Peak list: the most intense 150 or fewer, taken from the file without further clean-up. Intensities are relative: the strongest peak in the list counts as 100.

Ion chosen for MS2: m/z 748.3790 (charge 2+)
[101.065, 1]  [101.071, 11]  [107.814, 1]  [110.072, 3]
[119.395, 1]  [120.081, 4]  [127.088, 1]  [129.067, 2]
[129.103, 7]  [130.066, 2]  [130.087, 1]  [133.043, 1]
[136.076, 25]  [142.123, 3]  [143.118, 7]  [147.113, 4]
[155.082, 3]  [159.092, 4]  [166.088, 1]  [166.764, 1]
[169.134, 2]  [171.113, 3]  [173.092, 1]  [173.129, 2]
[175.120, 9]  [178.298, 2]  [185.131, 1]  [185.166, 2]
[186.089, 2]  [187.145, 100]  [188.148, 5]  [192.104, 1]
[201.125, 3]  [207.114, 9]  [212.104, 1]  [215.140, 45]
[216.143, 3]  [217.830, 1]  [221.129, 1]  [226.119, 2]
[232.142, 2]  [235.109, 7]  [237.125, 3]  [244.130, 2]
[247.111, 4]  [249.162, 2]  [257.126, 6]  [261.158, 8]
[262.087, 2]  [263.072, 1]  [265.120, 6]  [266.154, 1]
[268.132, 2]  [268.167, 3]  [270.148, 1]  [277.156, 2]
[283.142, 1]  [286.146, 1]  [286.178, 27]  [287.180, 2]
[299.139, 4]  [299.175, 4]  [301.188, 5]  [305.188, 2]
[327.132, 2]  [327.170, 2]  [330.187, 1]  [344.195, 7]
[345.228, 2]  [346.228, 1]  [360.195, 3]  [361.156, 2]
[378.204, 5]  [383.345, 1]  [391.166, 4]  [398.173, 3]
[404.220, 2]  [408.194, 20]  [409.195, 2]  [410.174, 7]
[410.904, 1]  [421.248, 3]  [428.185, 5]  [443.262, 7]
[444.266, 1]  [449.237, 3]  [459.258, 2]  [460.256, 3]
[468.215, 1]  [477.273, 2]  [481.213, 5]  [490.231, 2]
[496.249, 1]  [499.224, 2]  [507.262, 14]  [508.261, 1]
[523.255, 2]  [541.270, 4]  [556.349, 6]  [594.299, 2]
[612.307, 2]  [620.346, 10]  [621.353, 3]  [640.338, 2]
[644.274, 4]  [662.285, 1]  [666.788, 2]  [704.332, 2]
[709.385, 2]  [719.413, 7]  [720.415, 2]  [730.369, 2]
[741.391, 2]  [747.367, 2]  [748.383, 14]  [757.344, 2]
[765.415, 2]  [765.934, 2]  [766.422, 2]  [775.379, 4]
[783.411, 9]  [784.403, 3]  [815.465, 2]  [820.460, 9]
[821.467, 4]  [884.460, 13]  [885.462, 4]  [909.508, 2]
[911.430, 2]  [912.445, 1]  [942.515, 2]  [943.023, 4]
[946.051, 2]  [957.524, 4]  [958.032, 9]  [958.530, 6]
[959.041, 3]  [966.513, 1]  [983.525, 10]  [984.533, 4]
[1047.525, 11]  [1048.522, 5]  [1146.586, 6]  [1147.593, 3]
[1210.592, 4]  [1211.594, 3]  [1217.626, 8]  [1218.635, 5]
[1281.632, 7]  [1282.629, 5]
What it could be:
- TIAYYTYLVM[+15.9949]NK - near certain, 99%
PTMs: oxidation on M10
Monoisotopic mass: 1494.7429 Da
Error: +0.4 ppm
Share of listed intensity explained: 72%
Source protein: Complement C3 (C3, A0A6J2C6Z1)
Protein's organism: Zalophus californianus
Order not shown by the fragments: T1-I2
Explained peaks: y1-H2O at 129.103; y1-NH3 at 130.087; imm(Y) at 136.076; y1 at 147.113; int IA at 185.131; a2 at 187.145; a2 isotope at 188.148; int AY-CO at 207.114; b2 at 215.140; b2 isotope at 216.143; int AY at 235.109; int YT-CO at 237.125; y2-NH3 at 244.130; int VM[+15.9949] at 247.111; int YL-CO at 249.162; y2 at 261.158; int M[+15.9949]N at 262.087; int YT at 265.120; b3-H2O at 268.167; int YL at 277.156; b3 at 286.178; b3 isotope at 287.180; y3-CH4SO at 344.195; int LVM[+15.9949] at 360.195; int VM[+15.9949]N at 361.156; int TYL at 378.204; y3-NH3 at 391.166; int AYY at 398.173; y3 at 408.194; y3 isotope at 409.195; int YYT-H2O at 410.174; a4 at 421.248; int YYT at 428.185; y4-CH4SO at 443.262; y4-CH4SO isotope at 444.266; b4 at 449.237; int TYLV at 477.273; y4-NH3 at 490.231; int AYYT at 499.224; y4 at 507.262; y4 isotope at 508.261; int YTYL at 541.270; y5-CH4SO at 556.349; b5-H2O at 594.299; b5 at 612.307; y5 at 620.346; y5 isotope at 621.353; y6-CH4SO at 719.413; y6-CH4SO isotope at 720.415; precursor(2+) at 748.383; y6 at 783.411; y7-CH4SO at 820.460; y7-CH4SO isotope at 821.467; y7 at 884.460; y7 isotope at 885.462; y8-CH4SO at 983.525; y8-CH4SO isotope at 984.533; y8 at 1047.525; y8 isotope at 1048.522; y9-CH4SO at 1146.586; y9-CH4SO isotope at 1147.593; y9 at 1210.592; y9 isotope at 1211.594; y10-CH4SO at 1217.626; y10-CH4SO isotope at 1218.635; y10 at 1281.632; y10 isotope at 1282.629

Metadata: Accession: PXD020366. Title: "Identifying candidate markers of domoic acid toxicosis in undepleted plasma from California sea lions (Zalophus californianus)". Organism: Zalophus californianus. Recorded for this sample: material: plasma, undepleted. Proteolysis was carried out with trypsin. The spectra were recorded on Orbitrap Fusion Lumos.